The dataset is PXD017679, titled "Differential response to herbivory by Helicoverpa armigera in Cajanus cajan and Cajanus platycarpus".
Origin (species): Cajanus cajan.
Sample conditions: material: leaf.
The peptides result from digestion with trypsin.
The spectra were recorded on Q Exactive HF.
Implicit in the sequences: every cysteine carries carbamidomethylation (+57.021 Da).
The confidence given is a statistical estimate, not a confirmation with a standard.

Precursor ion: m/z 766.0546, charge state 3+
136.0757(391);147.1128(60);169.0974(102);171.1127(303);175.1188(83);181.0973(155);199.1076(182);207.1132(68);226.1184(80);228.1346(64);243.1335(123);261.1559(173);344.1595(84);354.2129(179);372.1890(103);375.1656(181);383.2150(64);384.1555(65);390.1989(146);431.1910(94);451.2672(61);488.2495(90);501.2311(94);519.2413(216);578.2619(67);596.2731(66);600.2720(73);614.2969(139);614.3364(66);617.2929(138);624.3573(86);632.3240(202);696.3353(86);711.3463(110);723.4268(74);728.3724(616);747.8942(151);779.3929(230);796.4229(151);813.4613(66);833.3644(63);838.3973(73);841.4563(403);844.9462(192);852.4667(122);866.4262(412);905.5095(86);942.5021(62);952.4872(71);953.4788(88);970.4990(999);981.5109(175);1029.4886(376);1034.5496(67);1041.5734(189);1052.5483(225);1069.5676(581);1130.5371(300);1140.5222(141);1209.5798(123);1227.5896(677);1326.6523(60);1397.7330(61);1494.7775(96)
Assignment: KGPAPYNLEVPTYTFLDENK, 99%
Modifications: none | Chemical formula: C106H158N24O33 | Calculated mass: 2295.1423 Da | Precursor mass error: -0.1 ppm | Bonds covered: 12 of 19 | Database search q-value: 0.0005 | Order not shown by the fragments: K1-A4, Y6-N7, T14-D17
Peaks accounted for: {"y1": 147.1128, "y2": 261.1559, "y3": 390.1989, "y7": 866.4262, "y8": 1029.4886, "y9": 1130.5371, "y10": 1227.5896, "y10(2+)": 614.2969, "y11": 1326.6523, "b4": 354.2129, "b5": 451.2672, "b7": 728.3724, "b8": 841.4563, "b9": 970.4990, "b10": 1069.5676, "y3-H2O": 372.1890, "y10-H2O": 1209.5798, "b2-NH3": 169.0974, "b7-NH3": 711.3463, "b9-H2O": 952.4872, "b9-NH3": 953.4788, "b10-NH3": 1052.5483, "a8": 813.4613, "a9": 942.5021, "a10": 1041.5734, "PT-CO internal": 171.1127, "PT-H2O internal": 181.0973, "PT internal": 199.1076, "GPA internal": 226.1184, "NL internal": 228.1346, "LE internal": 243.1335, "PYN internal": 375.1656, "PYNL internal": 488.2495, "PYNLE internal": 617.2929, "imm(Y)": 136.0757}